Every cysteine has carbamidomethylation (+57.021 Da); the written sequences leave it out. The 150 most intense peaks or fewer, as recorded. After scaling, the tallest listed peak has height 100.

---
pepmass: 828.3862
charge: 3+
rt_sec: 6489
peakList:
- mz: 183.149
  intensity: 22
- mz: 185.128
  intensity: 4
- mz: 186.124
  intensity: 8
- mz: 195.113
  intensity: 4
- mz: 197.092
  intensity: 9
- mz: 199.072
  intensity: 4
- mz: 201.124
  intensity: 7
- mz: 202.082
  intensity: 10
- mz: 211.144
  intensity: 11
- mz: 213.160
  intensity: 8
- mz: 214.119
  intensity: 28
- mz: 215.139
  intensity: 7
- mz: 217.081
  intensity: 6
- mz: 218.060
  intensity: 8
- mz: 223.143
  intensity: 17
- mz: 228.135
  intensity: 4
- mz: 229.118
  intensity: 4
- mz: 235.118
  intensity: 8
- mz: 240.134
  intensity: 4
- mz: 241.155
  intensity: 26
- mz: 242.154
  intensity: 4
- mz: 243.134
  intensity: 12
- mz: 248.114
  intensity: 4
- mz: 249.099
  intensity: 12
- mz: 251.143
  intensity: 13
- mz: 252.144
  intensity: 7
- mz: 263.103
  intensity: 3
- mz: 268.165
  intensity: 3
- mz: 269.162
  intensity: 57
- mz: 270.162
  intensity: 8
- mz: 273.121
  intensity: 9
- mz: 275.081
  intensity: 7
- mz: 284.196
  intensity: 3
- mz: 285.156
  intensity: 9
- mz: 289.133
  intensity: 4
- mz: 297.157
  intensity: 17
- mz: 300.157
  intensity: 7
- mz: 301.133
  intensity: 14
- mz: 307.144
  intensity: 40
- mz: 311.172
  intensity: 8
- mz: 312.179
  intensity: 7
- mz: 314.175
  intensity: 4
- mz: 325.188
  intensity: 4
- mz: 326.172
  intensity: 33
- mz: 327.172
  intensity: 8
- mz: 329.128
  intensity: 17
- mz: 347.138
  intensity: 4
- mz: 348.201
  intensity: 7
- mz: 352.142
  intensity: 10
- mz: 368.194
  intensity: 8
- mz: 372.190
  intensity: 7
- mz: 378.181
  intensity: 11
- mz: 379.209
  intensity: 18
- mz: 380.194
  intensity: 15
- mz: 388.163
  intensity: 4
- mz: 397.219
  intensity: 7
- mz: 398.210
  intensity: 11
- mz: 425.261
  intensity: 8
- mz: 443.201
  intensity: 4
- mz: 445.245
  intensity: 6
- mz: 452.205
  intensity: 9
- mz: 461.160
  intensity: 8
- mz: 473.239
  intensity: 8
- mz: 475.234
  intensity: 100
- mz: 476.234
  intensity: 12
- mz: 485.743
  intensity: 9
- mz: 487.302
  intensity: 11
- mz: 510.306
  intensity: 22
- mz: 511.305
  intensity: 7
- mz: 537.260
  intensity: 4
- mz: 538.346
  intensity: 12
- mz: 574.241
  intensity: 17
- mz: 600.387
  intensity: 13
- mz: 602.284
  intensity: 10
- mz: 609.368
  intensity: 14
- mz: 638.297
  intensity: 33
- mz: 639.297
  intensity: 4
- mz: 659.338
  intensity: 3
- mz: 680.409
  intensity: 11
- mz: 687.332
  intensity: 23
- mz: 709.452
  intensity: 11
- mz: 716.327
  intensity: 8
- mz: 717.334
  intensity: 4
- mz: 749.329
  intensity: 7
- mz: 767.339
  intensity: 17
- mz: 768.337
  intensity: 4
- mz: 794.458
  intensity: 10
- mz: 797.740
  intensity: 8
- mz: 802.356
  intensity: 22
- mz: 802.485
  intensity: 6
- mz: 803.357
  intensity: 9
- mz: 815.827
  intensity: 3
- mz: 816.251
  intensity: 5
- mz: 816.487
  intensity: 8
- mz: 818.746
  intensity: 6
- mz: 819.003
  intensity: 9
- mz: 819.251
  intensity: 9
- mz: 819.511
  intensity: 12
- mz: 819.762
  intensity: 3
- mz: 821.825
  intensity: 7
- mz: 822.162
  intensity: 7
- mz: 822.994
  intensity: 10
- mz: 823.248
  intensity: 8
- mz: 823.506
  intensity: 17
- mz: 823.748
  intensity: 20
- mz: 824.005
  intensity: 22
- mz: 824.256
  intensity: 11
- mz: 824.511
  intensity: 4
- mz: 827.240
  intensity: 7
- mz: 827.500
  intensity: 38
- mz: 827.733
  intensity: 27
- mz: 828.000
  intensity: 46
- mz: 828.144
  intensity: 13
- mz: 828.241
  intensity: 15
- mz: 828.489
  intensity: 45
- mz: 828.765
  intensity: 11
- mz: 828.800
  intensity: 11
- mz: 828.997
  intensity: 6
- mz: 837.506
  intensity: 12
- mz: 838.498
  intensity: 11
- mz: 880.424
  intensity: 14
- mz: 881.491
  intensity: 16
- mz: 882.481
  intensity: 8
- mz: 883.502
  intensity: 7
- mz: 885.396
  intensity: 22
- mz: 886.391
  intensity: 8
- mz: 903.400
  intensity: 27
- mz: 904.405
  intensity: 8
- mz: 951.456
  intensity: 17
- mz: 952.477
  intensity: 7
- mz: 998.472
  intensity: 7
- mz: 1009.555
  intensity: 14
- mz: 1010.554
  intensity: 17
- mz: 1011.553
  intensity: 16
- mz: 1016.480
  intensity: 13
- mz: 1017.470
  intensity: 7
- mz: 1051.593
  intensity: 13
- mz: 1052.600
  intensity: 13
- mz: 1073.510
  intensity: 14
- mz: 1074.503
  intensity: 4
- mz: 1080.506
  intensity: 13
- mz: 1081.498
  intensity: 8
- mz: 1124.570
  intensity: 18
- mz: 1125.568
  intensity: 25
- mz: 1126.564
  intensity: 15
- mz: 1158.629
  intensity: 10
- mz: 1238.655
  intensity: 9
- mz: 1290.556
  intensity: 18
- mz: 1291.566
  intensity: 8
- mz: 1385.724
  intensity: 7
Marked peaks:
m/z 275.081: internal GCG
m/z 289.133: y2-18
m/z 300.157: internal GLE
m/z 301.133: b2
m/z 307.144: y2
m/z 329.128: internal PAC
m/z 378.181: y3
m/z 388.163: internal LGCG
m/z 443.201: b7-18^2
m/z 452.205: b7^2
m/z 461.160: b3
m/z 475.234: y4
m/z 476.234: y4 M+1
m/z 537.260: b9^2
m/z 574.241: b4
m/z 638.297: y5
m/z 639.297: y5 M+1
m/z 659.338: a5
m/z 687.332: b5
m/z 749.329: y6-18
m/z 767.339: y6
m/z 768.337: y6 M+1
m/z 802.356: b6
m/z 803.357: b6 M+1
m/z 880.424: y7
m/z 885.396: b7-18
m/z 903.400: b7
m/z 904.405: b7 M+1
m/z 951.456: y8
m/z 998.472: b8-18
m/z 1016.480: b8
m/z 1073.510: b9
m/z 1080.506: y9
m/z 1290.556: b11
m/z 1291.566: b11 M+1
First choice: HYCLLDTLGCGLEALEYPACK
Reliability: very strong
Molecular formula: C108H167N27O34S3; Theoretical neutral mass: 2482.1331 Da; Share of listed intensity explained: 29%; Bond coverage: 17 of 20; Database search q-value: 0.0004; Precursor neutral mass: 2482.137 Da; Termini: one end was not made by the enzyme; Order not fixed by the main ion series: H1-Y2, C10-G11, C20-K21

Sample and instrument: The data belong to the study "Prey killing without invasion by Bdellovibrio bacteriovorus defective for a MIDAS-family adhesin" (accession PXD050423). Proteomics of empty E. coli prey bdelloplasts left after predation by a Bdellovibrio bacteriovorus mutant lacking the MIDAS adhesin gene bd0875. The aim was to show that predator proteins secreted during failed invasion remain in the dead prey. A single enriched sample was analysed. The sample: organism: Escherichia coli prey with Bdellovibrio bacteriovorus predator; strain: B. bacteriovorus HD100 Δbd0875 on E. coli S17-1; material: empty bdelloplasts enriched by Percoll gradient; genotype: predator deletion of bd0875 (MIDAS adhesin). The digestion used trypsin. Fragmentation was carried out by HCD, with Q Exactive as the instrument.